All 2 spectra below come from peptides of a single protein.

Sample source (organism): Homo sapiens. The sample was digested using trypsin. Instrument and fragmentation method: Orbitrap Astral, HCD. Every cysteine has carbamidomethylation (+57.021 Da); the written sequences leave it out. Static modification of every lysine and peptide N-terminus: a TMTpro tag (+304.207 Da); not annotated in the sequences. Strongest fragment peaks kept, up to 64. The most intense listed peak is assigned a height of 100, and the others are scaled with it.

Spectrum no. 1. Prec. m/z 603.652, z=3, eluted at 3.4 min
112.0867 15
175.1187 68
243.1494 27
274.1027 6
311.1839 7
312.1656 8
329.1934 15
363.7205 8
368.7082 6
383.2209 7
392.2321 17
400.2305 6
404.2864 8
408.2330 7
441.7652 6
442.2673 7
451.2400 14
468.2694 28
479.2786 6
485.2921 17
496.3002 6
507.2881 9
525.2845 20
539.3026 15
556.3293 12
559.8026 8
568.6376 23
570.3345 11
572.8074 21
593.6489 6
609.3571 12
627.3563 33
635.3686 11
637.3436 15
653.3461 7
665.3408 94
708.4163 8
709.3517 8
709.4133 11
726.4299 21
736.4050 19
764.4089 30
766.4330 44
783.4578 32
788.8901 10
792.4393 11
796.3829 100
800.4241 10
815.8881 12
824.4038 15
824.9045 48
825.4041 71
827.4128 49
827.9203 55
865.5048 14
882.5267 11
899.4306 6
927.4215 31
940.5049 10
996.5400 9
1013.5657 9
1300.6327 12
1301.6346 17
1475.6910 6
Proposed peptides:
1. SSGEMMVGGLAPGRR, probability 99%
Marked peaks:
112.0867 15 Imm-R-17
175.1187 68 y1
243.1494 27 y4(2+)
274.1027 6 SGE internal
311.1839 7 PGR internal
312.1656 8 ?
329.1934 15 ?
363.7205 8 y7(2+)
368.7082 6 ?
383.2209 7 ?
392.2321 17 y8(2+)
400.2305 6 ?
404.2864 8 ?
408.2330 7 ?
441.7652 6 y9(2+)
442.2673 7 y9(2+) iso1
451.2400 14 ?
468.2694 28 y4-17
479.2786 6 b2
485.2921 17 y4
496.3002 6 ?
507.2881 9 y10(2+)
525.2845 20 ?
539.3026 15 y5-17
556.3293 12 y5
559.8026 8 ?
568.6376 23 ?
570.3345 11 ?
572.8074 21 y11(2+)
593.6489 6 ?
609.3571 12 ?
627.3563 33 ?
635.3686 11 ?
637.3436 15 a4
653.3461 7 ?
665.3408 94 b4
708.4163 8 ?
709.3517 8 y14(2+)
709.4133 11 y7-17
726.4299 21 y7
736.4050 19 ?
764.4089 30 ?
766.4330 44 y8-17
783.4578 32 y8
788.8901 10 ?
792.4393 11 ?
796.3829 100 b5
800.4241 10 ?
815.8881 12 ?
824.4038 15 ?
824.9045 48 ?
825.4041 71 ?
827.4128 49 ?
827.9203 55 ?
865.5048 14 y9-17
882.5267 11 y9
899.4306 6 a6
927.4215 31 b6
940.5049 10 ?
996.5400 9 y10-17
1013.5657 9 y10
1300.6327 12 ?
1301.6346 17 ?
1475.6910 6 ?

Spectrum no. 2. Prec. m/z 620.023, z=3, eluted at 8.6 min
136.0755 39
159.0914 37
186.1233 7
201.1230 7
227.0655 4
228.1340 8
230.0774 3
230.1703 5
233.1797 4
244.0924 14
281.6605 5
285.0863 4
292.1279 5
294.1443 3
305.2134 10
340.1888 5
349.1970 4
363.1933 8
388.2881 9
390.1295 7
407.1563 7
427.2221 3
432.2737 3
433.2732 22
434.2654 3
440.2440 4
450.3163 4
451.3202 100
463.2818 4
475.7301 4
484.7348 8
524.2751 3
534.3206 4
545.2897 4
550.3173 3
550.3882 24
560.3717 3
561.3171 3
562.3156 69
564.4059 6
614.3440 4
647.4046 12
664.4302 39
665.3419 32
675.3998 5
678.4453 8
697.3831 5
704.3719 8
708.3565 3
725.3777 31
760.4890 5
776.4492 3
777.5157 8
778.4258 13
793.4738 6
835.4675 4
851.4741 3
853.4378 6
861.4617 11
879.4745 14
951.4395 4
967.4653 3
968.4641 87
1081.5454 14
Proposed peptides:
1. QEYQDLLNVK, probability 99%
Marked peaks:
136.0755 39 Imm-Y
159.0914 37 ?
186.1233 7 ?
201.1230 7 ?
227.0655 4 ?
228.1340 8 LN internal
230.0774 3 ?
230.1703 5 ?
233.1797 4 ?
244.0924 14 QD internal
281.6605 5 ?
285.0863 4 ?
292.1279 5 YQ internal
294.1443 3 ?
305.2134 10 cleaved tag
340.1888 5 ?
349.1970 4 ?
363.1933 8 ?
388.2881 9 ?
390.1295 7 ?
407.1563 7 YQD internal
427.2221 3 ?
432.2737 3 ?
433.2732 22 b1
434.2654 3 ?
440.2440 4 ?
450.3163 4 ?
451.3202 100 y1
463.2818 4 ?
475.7301 4 ?
484.7348 8 ?
524.2751 3 ?
534.3206 4 a2
545.2897 4 b2-17
550.3173 3 ?
550.3882 24 y2
560.3717 3 ?
561.3171 3 ?
562.3156 69 b2
564.4059 6 ?
614.3440 4 p-17(3+)
647.4046 12 y3-17
664.4302 39 y3
665.3419 32 ?
675.3998 5 ?
678.4453 8 ?
697.3831 5 a3
704.3719 8 ?
708.3565 3 b3-17
725.3777 31 b3
760.4890 5 y4-17
776.4492 3 ?
777.5157 8 y4
778.4258 13 ?
793.4738 6 ?
835.4675 4 ?
851.4741 3 ?
853.4378 6 b4
861.4617 11 ?
879.4745 14 ?
951.4395 4 b5-17
967.4653 3 ?
968.4641 87 b5
1081.5454 14 b6

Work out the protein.
Glial fibrillary acidic protein (GFAP, P14136).

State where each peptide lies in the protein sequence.
SSGEMMVGGLAPGRR (16-30), QEYQDLLNVK (347-356).

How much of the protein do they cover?
6% of the sequence (25 out of 432 residues).